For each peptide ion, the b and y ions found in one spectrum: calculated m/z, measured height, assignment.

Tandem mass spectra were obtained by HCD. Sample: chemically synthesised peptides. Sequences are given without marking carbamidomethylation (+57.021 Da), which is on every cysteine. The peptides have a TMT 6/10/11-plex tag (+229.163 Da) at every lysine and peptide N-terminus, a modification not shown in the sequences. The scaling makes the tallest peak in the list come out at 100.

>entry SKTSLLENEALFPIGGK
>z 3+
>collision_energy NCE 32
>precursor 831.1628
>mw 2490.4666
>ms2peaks
[350.731:12] <y5^2+>
[376.276:6] <y1>
[388.258:2] <b3^2+>
[424.266:4] <y6^2+>
[431.774:8] <b4^2+>
[433.297:10] <y2>
[488.316:17] <b5^2+>
[490.319:55] <y3>
[544.858:17] <b6^2+>
[603.403:20] <y4>
[609.379:30] <b7^2+>
[666.400:39] <b8^2+>
[674.460:2] <b2>
[700.456:100] <y5>
[730.922:95] <b9^2+>
[766.440:97] <b10^2+>
[775.508:2] <b3>
[822.982:23] <b11^2+>
[847.524:27] <y6>
[862.540:4] <b4>
[896.516:3] <b12^2+>
[960.608:7] <y7>
[975.624:7] <b5>
[1031.645:4] <y8>
[1088.708:7] <b6>
[1160.688:1] <y9>
[1217.751:7] <b7>
[1274.731:1] <y10>
[1331.793:4] <b8>
[1460.836:6] <b9>
[1531.873:8] <b10>
[1644.957:4] <b11>
[1792.026:2] <b12>

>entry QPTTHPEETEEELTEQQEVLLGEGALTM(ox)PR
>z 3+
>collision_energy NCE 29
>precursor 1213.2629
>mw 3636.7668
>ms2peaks
[272.172:21] <y2>
[358.229:21] <b1>
[419.207:7] <y3>
[510.769:7] <b7^2+>
[520.255:14] <y4>
[575.291:7] <b8^2+>
[633.339:14] <y5>
[657.377:14] <b4>
[690.336:14] <b10^2+>
[754.857:21] <b11^2+>
[761.397:29] <y7>
[794.436:57] <b5>
[819.378:71] <b12^2+>
[875.920:50] <b13^2+>
[890.440:14] <y8>
[926.444:21] <b14^2+>
[947.461:100] <y9>
[990.965:21] <b15^2+>
[1054.995:29] <b16^2+>
[1060.546:50] <y10>
[1119.024:21] <b17^2+>
[1149.574:14] <b8>
[1173.630:50] <y11>
[1183.545:64] <b18^2+>
[1233.079:57] <b19^2+>
[1272.698:21] <y12>
[1289.622:43] <b20^2+>
[1346.164:14] <b21^2+>
[1379.664:7] <b10>
[1401.741:21] <y13>
[1529.799:14] <y14>
[1637.749:7] <b12>
[1657.858:7] <y15>
[1750.833:14] <b13>
[1887.948:7] <y17>

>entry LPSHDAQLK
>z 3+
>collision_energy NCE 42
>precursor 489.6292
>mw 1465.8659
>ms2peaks
[332.703:13] <b4^2+>
[343.254:34] <b1>
[376.276:52] <y1>
[390.216:48] <b5^2+>
[425.735:7] <b6^2+>
[470.774:2] <y6^2+>
[489.360:100] <y2>
[489.764:2] <b7^2+>
[527.339:51] <b3>
[617.418:7] <y3>
[664.398:2] <b4>
[688.456:10] <y4>
[779.425:3] <b5>
[803.482:5] <y5>
[850.462:1] <b6>

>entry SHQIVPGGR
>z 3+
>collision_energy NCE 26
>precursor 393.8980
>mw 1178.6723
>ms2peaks
[175.119:6] <y1>
[193.611:15] <y4^2+>
[227.634:4] <b2^2+>
[243.145:1] <y5^2+>
[289.162:5] <y3>
[291.664:100] <b3^2+>
[317.202:3] <b1>
[348.206:40] <b4^2+>
[386.215:94] <y4>
[397.740:7] <b5^2+>
[454.261:28] <b2>
[485.283:29] <y5>
[582.320:18] <b3>
[598.367:14] <y6>
[695.404:6] <b4>
[726.426:1] <y7>
[794.472:3] <b5>

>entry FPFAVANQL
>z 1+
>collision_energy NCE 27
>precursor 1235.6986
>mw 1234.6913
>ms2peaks
[260.160:1] <y2>
[374.203:2] <y3>
[377.239:60] <b1>
[445.241:3] <y4>
[474.291:5] <b2>
[544.309:3] <y5>
[615.346:3] <y6>
[621.360:27] <b3>
[692.397:67] <b4>
[791.465:100] <b5>
[859.467:67] <y8>
[862.502:57] <b6>
[976.545:36] <b7>
[1104.604:48] <b8>

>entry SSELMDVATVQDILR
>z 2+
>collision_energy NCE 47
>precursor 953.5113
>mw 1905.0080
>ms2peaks
[175.119:100] <y1>
[288.203:20] <y2>
[317.202:45] <b1>
[401.287:58] <y3>
[404.234:29] <b2>
[516.314:5] <y4>
[533.277:77] <b3>
[644.373:6] <y5>
[646.361:49] <b4>
[743.441:4] <y6>
[777.401:13] <b5>
[844.489:5] <y7>
[892.428:95] <b6>
[991.497:14] <b7>
[1014.594:13] <y9>
[1062.534:5] <b8>

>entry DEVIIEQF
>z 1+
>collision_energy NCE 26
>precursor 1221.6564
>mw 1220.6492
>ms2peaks
[294.145:1] <y2>
[345.197:6] <b1>
[474.240:16] <b2>
[573.308:50] <b3>
[686.392:100] <b4>
[799.476:93] <b5>
[928.519:91] <b6>
[1056.578:63] <b7>

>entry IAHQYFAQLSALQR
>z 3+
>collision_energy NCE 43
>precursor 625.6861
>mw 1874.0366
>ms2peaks
[175.119:26] <y1>
[276.179:24] <b3^2+>
[303.178:6] <y2>
[340.208:100] <b4^2+>
[343.254:27] <b1>
[408.240:4] <y7^2+>
[414.291:87] <b2>
[416.262:4] <y3>
[421.740:22] <b5^2+>
[487.299:11] <y4>
[495.274:6] <b6^2+>
[530.792:3] <b7^2+>
[551.350:83] <b3>
[574.331:26] <y5>
[594.822:1] <b8^2+>
[679.409:13] <b4>
[687.415:19] <y6>
[815.473:12] <y7>
[842.472:3] <b5>
[886.510:22] <y8>
[989.541:1] <b6>
[1033.579:13] <y9>
[1196.642:5] <y10>

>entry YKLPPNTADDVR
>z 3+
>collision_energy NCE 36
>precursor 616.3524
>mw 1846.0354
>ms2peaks
[175.119:17] <y1>
[274.187:100] <y2>
[375.749:24] <b2^2+>
[389.214:10] <y3>
[393.234:5] <b1>
[432.291:45] <b3^2+>
[444.215:2] <y8^2+>
[480.818:5] <b4^2+>
[492.741:6] <y9^2+>
[504.241:1] <y4>
[575.278:2] <y5>
[586.366:12] <b6^2+>
[636.889:7] <b7^2+>
[672.408:4] <b8^2+>
[676.326:3] <y6>
[727.912:3] <y11^2+>
[729.922:11] <b9^2+>
[750.491:13] <b2>
[787.435:50] <b10^2+>
[790.369:4] <y7>
[836.969:3] <b11^2+>
[863.576:15] <b3>
[887.422:15] <y8>
[984.474:25] <y9>
[1097.559:3] <y10>

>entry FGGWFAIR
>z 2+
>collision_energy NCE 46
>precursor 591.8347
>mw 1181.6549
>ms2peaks
[175.119:100] <y1>
[288.203:9] <y2>
[359.240:9] <y3>
[377.239:17] <b1>
[434.260:17] <b2>
[491.282:64] <b3>
[506.309:6] <y4>
[677.361:68] <b4>
[692.388:2] <y5>
[749.409:3] <y6>
[806.431:10] <y7>
[824.429:24] <b5>
[895.466:5] <b6>

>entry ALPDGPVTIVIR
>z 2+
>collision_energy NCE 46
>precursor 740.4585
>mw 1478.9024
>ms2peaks
[175.119:39] <y1>
[288.203:6] <y2>
[301.207:100] <b1>
[387.271:6] <y3>
[414.291:38] <b2>
[500.355:6] <y4>
[511.344:1] <b3>
[601.403:5] <y5>
[626.371:21] <b4>
[683.393:44] <b5>
[700.472:3] <y6>
[780.445:2] <b6>
[797.524:3] <y7>
[854.546:58] <y8>
[879.514:5] <b7>
[969.573:3] <y9>
[980.561:4] <b8>
[1066.625:8] <y10>
[1179.710:2] <y11>

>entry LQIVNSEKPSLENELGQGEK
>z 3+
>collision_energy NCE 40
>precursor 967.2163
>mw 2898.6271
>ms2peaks
[343.254:59] <b1>
[376.276:44] <y1>
[471.313:100] <b2>
[505.318:10] <y2>
[562.340:35] <y3>
[584.397:48] <b3>
[673.362:6] <y10^2+>
[683.465:26] <b4>
[685.924:18] <b8^2+>
[690.398:10] <y4>
[734.450:2] <b9^2+>
[747.420:37] <y5>
[777.966:8] <b10^2+>
[797.508:17] <b5>
[834.508:3] <b11^2+>
[860.504:17] <y6>
[884.540:9] <b6>
[899.030:4] <b12^2+>
[944.033:3] <y13^2+>
[956.051:6] <b13^2+>
[989.547:6] <y7>
[1013.583:15] <b7>
[1020.573:5] <b14^2+>
[1052.070:1] <y15^2+>
[1103.589:8] <y8>
[1109.092:1] <y16^2+>
[1158.626:2] <y17^2+>
[1169.655:1] <b17^2+>
[1232.632:4] <y9>
[1345.716:2] <y10>
[1370.841:3] <b8>
[1432.748:2] <y11>
[1529.801:10] <y12>